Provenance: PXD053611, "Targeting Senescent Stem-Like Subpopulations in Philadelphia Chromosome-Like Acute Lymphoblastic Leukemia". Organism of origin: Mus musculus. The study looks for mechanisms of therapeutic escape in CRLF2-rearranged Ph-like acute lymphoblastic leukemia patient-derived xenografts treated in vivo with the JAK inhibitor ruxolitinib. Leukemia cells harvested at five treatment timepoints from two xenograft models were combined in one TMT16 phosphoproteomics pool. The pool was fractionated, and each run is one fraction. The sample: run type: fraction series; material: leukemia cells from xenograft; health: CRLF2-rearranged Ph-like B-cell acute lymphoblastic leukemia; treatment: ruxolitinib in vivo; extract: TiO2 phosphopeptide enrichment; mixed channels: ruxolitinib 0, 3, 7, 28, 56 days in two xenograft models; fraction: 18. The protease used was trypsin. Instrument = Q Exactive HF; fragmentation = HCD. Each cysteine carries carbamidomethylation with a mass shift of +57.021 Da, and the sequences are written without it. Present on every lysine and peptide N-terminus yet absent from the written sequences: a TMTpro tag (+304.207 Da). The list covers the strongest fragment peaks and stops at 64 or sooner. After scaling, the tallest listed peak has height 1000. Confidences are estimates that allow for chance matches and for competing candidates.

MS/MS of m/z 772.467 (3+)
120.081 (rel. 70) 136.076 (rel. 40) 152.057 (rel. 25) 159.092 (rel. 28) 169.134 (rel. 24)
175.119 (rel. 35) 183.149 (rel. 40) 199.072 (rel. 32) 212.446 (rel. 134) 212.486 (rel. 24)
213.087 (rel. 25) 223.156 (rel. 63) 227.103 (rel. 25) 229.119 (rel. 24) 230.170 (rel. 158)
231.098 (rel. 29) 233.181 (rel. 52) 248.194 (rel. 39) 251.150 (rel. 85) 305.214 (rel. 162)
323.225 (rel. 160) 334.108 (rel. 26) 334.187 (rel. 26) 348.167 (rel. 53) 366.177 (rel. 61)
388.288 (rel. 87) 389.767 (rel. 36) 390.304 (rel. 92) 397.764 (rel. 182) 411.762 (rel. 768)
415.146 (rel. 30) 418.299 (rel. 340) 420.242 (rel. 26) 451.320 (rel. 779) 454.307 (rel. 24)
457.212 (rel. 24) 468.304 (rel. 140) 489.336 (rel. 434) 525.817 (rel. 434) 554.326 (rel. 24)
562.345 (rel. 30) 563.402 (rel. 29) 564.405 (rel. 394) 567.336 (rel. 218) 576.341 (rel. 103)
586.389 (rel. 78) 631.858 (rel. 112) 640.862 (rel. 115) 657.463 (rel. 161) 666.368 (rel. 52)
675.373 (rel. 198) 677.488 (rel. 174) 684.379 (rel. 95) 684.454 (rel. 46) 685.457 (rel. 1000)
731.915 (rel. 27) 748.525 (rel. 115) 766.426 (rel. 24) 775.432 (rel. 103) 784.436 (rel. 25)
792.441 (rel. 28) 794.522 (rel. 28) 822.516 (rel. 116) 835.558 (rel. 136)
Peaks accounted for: internal-TE-H2O = 213.087 | internal-HI-CO = 223.156 | internal-ID = 229.119 | internal-TE = 231.098 | internal-HI = 251.150 | whole tag = 305.214 | internal-PVH = 334.187 | internal-HID = 366.177 | a(1) = 390.304 | b(5)^2 = 411.762 | b(1) = 418.299 | y(1) = 451.320 | b(6)^2 = 468.304 | b(2) = 489.336 | b(7)^2 = 525.817 | y(2) = 564.405 | b(8)-H2O^2 = 567.336 | b(8)^2 = 576.341 | b(3) = 586.389 | b(9)-H2O^2 = 631.858 | b(9)^2 = 640.862 | a(4) = 657.463 | b(10)-H2O^2 = 675.373 | y(3) = 677.488 | b(10)^2 = 684.379 | b(4) = 685.457 | b(11)-H2O^2 = 731.915 | y(4) = 748.525 | b(12)-H2O^2 = 775.432 | b(12)^2 = 784.436 | a(5) = 794.522 | b(5) = 822.516 | y(5) = 835.558
Shortlist:
* IAPVHIDTESISALIK, 0.99
Modified residues: only the fixed ones
Formula: C93[13C]14H181N21[15N]4O30
Protein match: Sister chromatid cohesion protein PDS5 homolog B (Pds5b, Q4VA53)
Taxon: Mus musculus